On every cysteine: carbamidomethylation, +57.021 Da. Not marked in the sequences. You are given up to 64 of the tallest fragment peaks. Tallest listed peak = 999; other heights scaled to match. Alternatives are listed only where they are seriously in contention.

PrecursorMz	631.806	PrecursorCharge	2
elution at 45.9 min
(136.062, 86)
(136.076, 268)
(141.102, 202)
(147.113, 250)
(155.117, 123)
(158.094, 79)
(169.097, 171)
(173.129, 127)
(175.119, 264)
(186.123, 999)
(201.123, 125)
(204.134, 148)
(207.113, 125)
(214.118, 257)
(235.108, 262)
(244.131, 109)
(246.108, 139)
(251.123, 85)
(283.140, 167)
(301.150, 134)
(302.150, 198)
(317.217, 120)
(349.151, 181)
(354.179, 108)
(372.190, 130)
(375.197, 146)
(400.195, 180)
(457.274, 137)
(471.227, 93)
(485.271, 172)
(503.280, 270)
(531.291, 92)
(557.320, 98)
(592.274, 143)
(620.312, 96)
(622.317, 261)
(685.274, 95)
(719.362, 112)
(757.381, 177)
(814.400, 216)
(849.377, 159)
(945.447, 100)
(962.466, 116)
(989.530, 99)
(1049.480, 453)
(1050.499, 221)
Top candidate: NVSLEQCDLGK
Posterior probability: 99%
Competing matches: nothing close
Mods: only the fixed ones
Chemical formula: C51H87N15O20S
Cleavages seen: 7 of 10
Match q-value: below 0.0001
Protein: SoxAX cytochrome complex subunit A (soxA, Q1LHT4)
Location: 85-95
Species: Cupriavidus metallidurans
Observed mass: 1261.597 Da
Stretches of unproven order: N1-V2, E5-Q6, C7-D8
Fragment annotation: 147.11 -> y1; 204.13 -> y2; 317.22 -> y3; 592.27 -> y5; 849.38 -> y7; 962.47 -> y8; 1049.48 -> y9; 214.12 -> b2; 301.15 -> b3; 283.14 -> b3-H2O; 186.12 -> a2

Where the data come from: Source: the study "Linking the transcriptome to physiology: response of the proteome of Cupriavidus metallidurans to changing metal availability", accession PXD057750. The sample comes from Cupriavidus metallidurans CH34. Ultrasonication, ultracentrifugation into soluble and membrane fractions, SP3 digestion with trypsin/Lys-C, C18 cleanup; 180 min nanoLC gradient, Orbitrap Exploris 480 with FAIMS, label-free. Conditions of this sample: medium: Tris-buffered mineral salt medium with sodium gluconate. Enzymatic digestion was performed using trypsin. The spectra come from Orbitrap Exploris 480, and fragmentation was by HCD.